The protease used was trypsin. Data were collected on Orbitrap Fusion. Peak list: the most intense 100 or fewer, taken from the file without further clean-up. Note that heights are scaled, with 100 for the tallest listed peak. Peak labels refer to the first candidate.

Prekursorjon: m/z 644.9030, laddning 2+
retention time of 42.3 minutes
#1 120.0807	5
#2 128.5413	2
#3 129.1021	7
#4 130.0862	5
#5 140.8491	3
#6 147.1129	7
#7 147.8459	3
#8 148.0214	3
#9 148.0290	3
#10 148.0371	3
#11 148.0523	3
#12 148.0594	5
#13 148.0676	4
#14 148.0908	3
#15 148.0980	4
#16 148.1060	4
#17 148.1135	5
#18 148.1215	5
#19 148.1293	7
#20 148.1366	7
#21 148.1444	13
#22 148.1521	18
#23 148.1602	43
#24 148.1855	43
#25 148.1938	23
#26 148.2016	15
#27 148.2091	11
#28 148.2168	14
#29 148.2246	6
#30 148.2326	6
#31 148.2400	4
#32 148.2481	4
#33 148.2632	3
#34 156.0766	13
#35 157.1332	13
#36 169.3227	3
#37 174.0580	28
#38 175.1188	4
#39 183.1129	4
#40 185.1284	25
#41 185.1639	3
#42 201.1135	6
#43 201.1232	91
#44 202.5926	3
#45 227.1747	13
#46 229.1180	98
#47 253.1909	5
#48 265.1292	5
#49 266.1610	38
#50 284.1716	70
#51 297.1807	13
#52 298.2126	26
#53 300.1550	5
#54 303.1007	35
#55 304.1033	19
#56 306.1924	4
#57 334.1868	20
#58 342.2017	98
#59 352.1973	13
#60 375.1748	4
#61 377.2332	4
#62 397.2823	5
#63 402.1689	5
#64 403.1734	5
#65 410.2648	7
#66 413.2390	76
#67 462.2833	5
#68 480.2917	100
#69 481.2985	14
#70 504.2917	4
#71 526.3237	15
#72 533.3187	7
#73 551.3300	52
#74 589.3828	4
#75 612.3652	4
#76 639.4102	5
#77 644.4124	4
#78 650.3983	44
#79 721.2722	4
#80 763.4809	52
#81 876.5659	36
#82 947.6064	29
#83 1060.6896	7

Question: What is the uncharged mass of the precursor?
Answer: From (m/z − 1.00728) × 2 we get 1287.791 Da.

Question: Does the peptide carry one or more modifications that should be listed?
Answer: The answer is no.

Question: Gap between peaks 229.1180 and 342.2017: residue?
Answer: They sit 113.0837 apart, and that matches leucine or isoleucine (L/I) (residue mass 113.0841).

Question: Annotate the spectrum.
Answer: 147.1129 [y1]; 284.1716 [y2]; 480.2917 [y4]; 551.3300 [y5]; 650.3983 [y6]; 763.4809 [y7]; 876.5659 [y8]; 947.6064 [y9]; 1060.6896 [y10]; 229.1180 [b2]; 342.2017 [b3]; 413.2390 [b4]; 526.3237 [b5]; 639.4102 [b6]; 129.1021 [y1-H2O]; 130.0862 [y1-NH3]; 266.1610 [y2-H2O]; 462.2833 [y4-H2O]; 201.1232 [a2]; 157.1332 [internal LA-CO]; 185.1284 [internal LA]; 227.1747 [internal LL]; 298.2126 [internal LLA]; 334.1868 [internal PVH]; 397.2823 [internal ALLV]; 481.2985 [y4 isotope]

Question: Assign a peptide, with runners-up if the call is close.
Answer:
1. DLLALLVAPVHK (near certain)

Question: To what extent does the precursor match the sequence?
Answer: Taking 644.9030 as the calculated m/z, the error equals 0.0 ppm.